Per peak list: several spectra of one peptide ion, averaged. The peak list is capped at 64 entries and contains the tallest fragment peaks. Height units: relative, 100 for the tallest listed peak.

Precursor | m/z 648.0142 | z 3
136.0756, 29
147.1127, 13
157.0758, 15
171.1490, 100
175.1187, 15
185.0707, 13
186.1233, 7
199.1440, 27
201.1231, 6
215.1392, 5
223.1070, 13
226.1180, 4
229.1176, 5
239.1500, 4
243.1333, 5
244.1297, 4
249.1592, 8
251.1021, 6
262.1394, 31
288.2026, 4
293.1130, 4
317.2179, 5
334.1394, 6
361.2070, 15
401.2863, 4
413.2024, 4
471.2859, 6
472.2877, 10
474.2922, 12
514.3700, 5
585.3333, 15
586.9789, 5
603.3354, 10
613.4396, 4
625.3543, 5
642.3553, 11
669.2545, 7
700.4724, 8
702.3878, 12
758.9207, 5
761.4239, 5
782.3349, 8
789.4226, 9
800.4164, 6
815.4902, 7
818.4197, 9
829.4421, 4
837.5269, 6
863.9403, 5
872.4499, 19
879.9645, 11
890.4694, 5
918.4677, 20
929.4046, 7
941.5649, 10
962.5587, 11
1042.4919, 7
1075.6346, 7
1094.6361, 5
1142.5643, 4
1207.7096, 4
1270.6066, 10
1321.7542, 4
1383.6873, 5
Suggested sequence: VVSGGTDNHLFLVD[+14.0157]LVDK - 0.99
Modifications: methylation on D14
Formula: C87H140N22O28
Calculated monoisotopic mass: 1941.0207 Da
Intensity explained: 44%
Ion assignments: 171.1490 = a2; 262.1394 = y2; 199.1440 = b2; 872.4499 = y16 2+; 361.2070 = y3; 147.1127 = y1; 474.2922 = y4; 962.5587 = y8; 603.3354 = y5; 1075.6346 = y9; 815.4902 = y7; 201.1231 = int VD[+14.0157]-CO; 800.4164 = y14 2+; 215.1392 = int D[+14.0157]L-CO; 229.1176 = int VD[+14.0157]; 243.1333 = int D[+14.0157]L; 863.9403 = y16-NH3 2+; 244.1297 = y2-H2O

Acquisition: The analysed material came from Escherichia coli. The method of fragmentation was HCD.